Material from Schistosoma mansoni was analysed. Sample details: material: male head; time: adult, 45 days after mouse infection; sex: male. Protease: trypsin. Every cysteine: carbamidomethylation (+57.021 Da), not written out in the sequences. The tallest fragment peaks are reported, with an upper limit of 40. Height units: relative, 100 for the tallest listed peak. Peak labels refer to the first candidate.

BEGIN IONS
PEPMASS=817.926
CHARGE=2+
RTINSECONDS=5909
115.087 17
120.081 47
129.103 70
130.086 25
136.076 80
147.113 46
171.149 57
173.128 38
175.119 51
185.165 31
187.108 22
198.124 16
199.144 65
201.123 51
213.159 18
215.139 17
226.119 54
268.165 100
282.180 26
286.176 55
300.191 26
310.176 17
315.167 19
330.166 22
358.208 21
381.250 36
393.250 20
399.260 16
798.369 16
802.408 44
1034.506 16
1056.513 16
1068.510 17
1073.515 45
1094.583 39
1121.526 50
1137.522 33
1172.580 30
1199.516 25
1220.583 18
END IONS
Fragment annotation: 147.113 = y1; 1137.522 = y11; 199.144 = b2; 286.176 = b3; 399.260 = b4; 129.103 = y1-H2O; 130.086 = y1-NH3; 268.165 = b3-H2O; 381.250 = b4-H2O; 1094.583 = b11-H2O; 171.149 = a2; 282.180 = internal VSI-H2O; 300.191 = internal VSI
Top hit: VVSIVSGELNNAASM(ox)K (0.90)
PTMs: oxidation on M15; Formula: C68H119N19O25S; Intensity explained: 42%; Backbone bonds with an ion: 5 of 15; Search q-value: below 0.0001; Protein: serine--tRNA ligase (G4VIZ9); Organism: Schistosoma mansoni; Order not shown by the fragments: S6-M15